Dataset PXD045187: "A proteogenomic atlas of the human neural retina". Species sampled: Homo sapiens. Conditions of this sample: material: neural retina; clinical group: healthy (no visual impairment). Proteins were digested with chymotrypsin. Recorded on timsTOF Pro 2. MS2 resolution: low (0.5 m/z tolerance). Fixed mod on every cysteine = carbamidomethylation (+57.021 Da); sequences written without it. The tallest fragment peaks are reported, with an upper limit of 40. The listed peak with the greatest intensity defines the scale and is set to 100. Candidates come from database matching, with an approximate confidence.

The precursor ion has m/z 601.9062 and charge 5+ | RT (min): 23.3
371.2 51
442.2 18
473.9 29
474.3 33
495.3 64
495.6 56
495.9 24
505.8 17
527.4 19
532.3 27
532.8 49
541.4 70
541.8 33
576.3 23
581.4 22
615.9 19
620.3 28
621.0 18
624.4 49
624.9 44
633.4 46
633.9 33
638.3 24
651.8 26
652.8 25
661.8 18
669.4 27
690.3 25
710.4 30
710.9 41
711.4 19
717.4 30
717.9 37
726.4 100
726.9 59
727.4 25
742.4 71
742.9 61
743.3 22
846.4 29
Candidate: QGGAKRVIISAPSADAPM(ox)FVM(ox)GVNHEKY
P(correct): 0.90
Elemental formula: C131H209N37O40S2
Monoisotopic mass: 3004.4899 Da
Mass error: +1.6 ppm
Matched intensity: 27%
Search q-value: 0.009
Protein match: Glyceraldehyde-3-phosphate dehydrogenase (GAPDH, P04406)
Neutral mass: 3004.495 Da
Residues the ladder does not order: Q1-K5, R6-S10, P12-S13, A14-D15, A16-M18, F19-M21, G22-V23, H25-Y28
Fragment matches: 576.3 y4; 690.3 y5 +N; 846.4 y7 +GV; 620.3 y10++ +FVM(ox); 442.2 b5; 505.8 b10++; 541.4 b11++ +A; 633.4 b13++ +PS; 726.4 b15++ +AD; 717.4 b15-H2O++